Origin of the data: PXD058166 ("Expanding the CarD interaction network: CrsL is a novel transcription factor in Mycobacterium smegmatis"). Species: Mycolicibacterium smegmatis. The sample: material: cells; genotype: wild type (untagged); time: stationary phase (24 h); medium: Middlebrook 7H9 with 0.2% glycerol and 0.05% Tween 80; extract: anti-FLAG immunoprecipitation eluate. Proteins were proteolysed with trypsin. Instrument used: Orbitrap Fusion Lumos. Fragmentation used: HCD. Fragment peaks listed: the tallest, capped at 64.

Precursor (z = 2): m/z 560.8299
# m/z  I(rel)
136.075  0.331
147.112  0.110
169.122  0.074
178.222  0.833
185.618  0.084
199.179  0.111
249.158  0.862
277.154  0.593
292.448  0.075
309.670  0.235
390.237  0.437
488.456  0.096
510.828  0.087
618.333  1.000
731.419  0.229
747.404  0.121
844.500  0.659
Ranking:
1. YILLPQAFR, 0.90
Error: +1.1 ppm | Explained intensity: 73% | Organism: Mycolicibacterium smegmatis | Observed mass: 1119.645 Da | Residues the ladder does not order: Y1-I2, P5-R9
Fragment annotation: y5 at 618.33, a2 at 249.16, y7 at 844.50, b2 at 277.15, b3 at 390.24, imm Y at 136.08, y5++ at 309.67, y6 at 731.42